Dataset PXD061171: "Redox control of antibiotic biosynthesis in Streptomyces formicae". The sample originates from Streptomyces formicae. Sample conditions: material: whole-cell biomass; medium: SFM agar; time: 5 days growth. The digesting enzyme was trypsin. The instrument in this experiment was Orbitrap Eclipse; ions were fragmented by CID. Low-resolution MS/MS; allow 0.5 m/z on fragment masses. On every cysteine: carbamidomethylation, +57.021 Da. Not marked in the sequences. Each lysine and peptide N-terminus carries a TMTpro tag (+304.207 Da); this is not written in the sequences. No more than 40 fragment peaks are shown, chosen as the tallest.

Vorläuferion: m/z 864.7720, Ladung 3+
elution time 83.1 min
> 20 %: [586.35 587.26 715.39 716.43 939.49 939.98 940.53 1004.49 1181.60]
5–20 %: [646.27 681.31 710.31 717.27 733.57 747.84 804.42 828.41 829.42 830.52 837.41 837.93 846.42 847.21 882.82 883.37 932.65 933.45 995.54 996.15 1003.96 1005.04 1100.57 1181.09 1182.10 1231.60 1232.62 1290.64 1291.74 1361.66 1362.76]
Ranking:
#1 TLDVAQGTAEAGCWLEPSAVGR, probability 90%
Elemental formula: C105[13C]7H179N29[15N]2O37S | Bond coverage: 10 of 21 | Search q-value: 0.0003 | Protein: N-acetyltransferase domain-containing protein (KY5_0925c, A0A291Q351) | Position in protein: 86-107 | Precursor neutral mass: 2591.294 Da | Stretches of unproven order: T1-V4, G7-E10, C13-W14, P17-V20, G21-R22
Assignments: y6 = 586.35; y6 isotope = 587.26; b11++ = 681.31; b12++ = 710.31; y7 = 715.39; b4 = 733.57; b5 = 804.42; y8 = 828.41; b14++ = 883.37; b6 = 932.65; b15++ = 939.49; b16++ = 1004.49; b20++ = 1181.09; y11 = 1231.60; b10 = 1290.64; b11 = 1361.66